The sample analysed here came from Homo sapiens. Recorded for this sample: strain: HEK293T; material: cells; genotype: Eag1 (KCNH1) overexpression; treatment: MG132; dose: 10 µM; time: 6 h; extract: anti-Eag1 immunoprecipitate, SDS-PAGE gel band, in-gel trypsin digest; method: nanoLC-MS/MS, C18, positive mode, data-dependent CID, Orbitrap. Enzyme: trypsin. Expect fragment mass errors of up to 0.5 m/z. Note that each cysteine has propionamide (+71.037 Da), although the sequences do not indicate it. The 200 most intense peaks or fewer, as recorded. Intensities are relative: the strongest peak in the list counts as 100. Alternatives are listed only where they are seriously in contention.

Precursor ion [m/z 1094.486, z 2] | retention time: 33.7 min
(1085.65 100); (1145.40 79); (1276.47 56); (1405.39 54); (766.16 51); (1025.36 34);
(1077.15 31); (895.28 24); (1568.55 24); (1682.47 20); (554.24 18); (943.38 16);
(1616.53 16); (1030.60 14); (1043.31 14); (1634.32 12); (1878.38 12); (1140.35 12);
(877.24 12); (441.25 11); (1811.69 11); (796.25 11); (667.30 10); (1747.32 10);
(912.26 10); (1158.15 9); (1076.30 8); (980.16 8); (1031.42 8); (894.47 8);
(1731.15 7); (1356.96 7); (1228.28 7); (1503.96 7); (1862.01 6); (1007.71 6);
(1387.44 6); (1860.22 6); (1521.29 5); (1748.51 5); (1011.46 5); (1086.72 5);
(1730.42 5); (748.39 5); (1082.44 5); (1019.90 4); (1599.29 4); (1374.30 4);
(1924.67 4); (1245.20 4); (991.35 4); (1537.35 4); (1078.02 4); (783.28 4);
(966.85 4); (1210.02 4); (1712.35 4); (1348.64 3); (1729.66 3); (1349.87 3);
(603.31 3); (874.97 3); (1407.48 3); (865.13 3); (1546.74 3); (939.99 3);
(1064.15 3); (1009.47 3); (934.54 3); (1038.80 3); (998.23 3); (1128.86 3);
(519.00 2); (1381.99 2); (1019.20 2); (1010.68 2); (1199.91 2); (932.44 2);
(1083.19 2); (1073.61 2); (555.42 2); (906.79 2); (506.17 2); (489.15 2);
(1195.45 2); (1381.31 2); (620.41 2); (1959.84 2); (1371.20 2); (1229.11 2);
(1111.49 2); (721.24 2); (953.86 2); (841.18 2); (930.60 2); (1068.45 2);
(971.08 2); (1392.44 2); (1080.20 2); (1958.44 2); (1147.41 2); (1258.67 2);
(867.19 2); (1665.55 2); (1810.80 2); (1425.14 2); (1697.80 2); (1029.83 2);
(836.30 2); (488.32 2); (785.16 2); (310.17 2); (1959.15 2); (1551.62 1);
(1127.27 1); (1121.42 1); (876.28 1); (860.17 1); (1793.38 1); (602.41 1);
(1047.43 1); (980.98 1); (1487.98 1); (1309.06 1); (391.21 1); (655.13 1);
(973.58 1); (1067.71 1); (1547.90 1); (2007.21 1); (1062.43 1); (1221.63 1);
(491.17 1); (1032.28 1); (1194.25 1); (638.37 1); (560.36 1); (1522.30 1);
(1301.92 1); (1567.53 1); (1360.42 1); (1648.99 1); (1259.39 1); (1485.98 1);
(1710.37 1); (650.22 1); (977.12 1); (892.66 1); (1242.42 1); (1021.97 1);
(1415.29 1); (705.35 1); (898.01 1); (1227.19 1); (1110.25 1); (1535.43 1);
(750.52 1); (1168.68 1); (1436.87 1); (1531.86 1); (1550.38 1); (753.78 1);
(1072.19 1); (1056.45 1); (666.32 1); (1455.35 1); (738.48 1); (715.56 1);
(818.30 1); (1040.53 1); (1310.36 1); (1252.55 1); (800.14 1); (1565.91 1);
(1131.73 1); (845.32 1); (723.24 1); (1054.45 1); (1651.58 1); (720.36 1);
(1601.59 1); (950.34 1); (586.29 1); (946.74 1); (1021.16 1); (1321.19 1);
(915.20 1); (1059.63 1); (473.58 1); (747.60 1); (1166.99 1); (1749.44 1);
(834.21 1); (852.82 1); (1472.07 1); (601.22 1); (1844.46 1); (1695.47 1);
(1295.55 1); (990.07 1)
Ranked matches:
  QTFENYEMN[Deamidated]SFEILMYK (98%)
Formula: C99H142N20O32S2
Theoretical neutral mass: 2186.9540 Da
Explained intensity: 62%
Bond coverage: 13 of 16
Source protein: Voltage-gated delayed rectifier potassium channel KCNH1 (KCNH1, O95259)
Location: 85-101
Stretches of unproven order: Q1-T2, M15-K17
Assignments:
ion	m/z
y(3)	441.25
b(4)-NH3	489.15
b(4)	506.17
y(4)	554.24
y(4) isotope	555.42
b(5)-NH3	603.31
y(5)	667.30
b(6)-NH3	766.16
b(6)	783.28
y(6)	796.25
b(7)-NH3	895.28
b(7)	912.26
y(7)	943.38
y(15)++	980.16
b(8)-H2O	1025.36
y(8) or y(16)++	1030.60
b(8)	1043.31
parent-H2O++	1085.65
b(9)-H2O	1140.35
y(9)	1145.40
b(9)	1158.15
b(10)-NH3	1228.28
b(10)-NH3 isotope	1229.11
b(10)	1245.20
y(10)	1276.47
b(11)-H2O	1374.30
y(11)-H2O	1387.44
y(11)	1405.39
b(12)	1521.29
b(12) isotope	1522.30
y(12)	1568.55
b(13)-H2O	1616.53
b(13)	1634.32
y(13)	1682.47
b(14)-H2O	1729.66
y(14)	1811.69